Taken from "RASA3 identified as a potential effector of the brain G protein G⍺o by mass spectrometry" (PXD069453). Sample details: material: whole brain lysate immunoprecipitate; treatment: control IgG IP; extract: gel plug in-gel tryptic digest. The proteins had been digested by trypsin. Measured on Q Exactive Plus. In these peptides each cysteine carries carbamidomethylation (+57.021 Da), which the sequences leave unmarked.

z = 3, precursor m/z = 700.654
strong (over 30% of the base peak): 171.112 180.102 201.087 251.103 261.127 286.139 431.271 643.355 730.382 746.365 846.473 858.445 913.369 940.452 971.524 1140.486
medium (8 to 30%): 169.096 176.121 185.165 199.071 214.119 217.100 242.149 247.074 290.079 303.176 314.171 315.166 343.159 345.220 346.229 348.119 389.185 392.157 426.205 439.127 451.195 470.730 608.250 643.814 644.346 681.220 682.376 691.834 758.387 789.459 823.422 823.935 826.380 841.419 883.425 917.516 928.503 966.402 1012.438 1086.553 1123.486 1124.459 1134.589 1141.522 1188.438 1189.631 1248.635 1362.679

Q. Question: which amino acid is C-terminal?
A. Arginine (R).

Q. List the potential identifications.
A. {"VADYCENNYIQSPDKQR": 0.99}

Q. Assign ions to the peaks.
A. b2 at 171.112; b3 at 286.139; y2 at 303.176; int NNY at 392.157; y3 at 431.271; int DYC at 439.127; y5 at 643.355; y6 at 730.382; y12(2+) at 746.365; y13(2+) at 826.380; y7-NH3 at 841.419; y7 at 858.445; y8 at 971.524; y9 at 1134.589; y10 at 1248.635; y11 at 1362.679

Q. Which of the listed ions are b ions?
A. b2 and b3.

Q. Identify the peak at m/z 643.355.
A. Assignment for m/z 643.355: y5, i.e. the last 5 residues (PDKQR), charge 1+.

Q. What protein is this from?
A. Abl interactor 2 (Abi2, P62484), residues 29 to 45.

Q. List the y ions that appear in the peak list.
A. y2, y3, y5, y6, y7, y8, y9, y10, y11, y12 and y13.